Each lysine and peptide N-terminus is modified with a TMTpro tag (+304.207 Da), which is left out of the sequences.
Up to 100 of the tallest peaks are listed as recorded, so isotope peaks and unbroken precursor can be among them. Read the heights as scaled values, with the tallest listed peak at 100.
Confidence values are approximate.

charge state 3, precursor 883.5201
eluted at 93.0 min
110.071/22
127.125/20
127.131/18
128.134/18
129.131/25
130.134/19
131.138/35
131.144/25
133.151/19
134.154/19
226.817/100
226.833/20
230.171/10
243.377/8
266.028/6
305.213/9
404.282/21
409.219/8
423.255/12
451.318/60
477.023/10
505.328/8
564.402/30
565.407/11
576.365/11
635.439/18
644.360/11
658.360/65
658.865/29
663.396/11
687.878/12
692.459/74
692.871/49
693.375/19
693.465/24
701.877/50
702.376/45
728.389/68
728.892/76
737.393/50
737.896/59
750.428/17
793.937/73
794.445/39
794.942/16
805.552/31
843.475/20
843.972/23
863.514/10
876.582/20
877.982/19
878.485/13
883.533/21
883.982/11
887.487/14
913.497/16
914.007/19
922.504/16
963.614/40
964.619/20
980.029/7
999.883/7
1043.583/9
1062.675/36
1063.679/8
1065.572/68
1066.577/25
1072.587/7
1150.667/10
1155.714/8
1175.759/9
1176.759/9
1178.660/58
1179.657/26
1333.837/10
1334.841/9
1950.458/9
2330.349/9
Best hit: VTASSLSDLHSAIVSAIGALK - high
Bond coverage: 19 of 20
Source protein: Citrate synthase (citZ, Q6MQB4)
Residues the ladder does not order: S7-D8
Labelled peaks:
728.892 b12-H2O²⁺ iso1
692.459 y4
793.937 b13²⁺
728.389 b12-H2O²⁺
1065.572 b8
658.360 b10²⁺
451.318 y1
737.896 b12²⁺ iso1
1178.660 b9
737.393 b12²⁺
701.877 b11²⁺
692.871 b11-H2O²⁺
702.376 b11²⁺ iso1
963.614 y7
794.445 b13²⁺ iso1
1062.675 y8
131.138 tag reporter
564.402 y2
658.865 b10²⁺ iso1
1179.657 b9 iso1
1066.577 b8 iso1
131.144 tag reporter
129.131 tag reporter
693.465 y4 iso1
843.972 b14²⁺ iso1
110.071 imm H
404.282 b1
876.582 y6
843.475 b14²⁺
964.619 y7 iso1
127.125 tag reporter
914.007 b16-H2O²⁺ iso1
134.154 tag reporter
130.134 tag reporter
693.375 b11-H2O²⁺ iso1
877.982 b15-H2O²⁺
133.151 tag reporter
635.439 y3
128.134 tag reporter
127.131 tag reporter
750.428 b5
794.942 b13²⁺ iso2
913.497 b16-H2O²⁺
922.504 b16²⁺
878.485 b15-H2O²⁺ iso1
576.365 b3
565.407 y2 iso1
663.396 b4
1150.667 a9
863.514 b6
1333.837 y11
305.213 cleaved tag
1175.759 y9
1334.841 y11 iso1
1176.759 y9 iso1
505.328 b2
1063.679 y8 iso1
409.219 int(LHSA)

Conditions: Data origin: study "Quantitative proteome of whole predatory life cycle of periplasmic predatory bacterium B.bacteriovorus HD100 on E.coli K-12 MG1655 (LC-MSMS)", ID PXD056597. Sample origin: Bdellovibrio bacteriovorus HD100. Recorded for this sample: strain: HD100 and K-12 MG1655; material: cell pellet; genotype: wild type; medium: Ca/HEPES buffer. Digestion enzyme: trypsin. MS used: Orbitrap Fusion Lumos.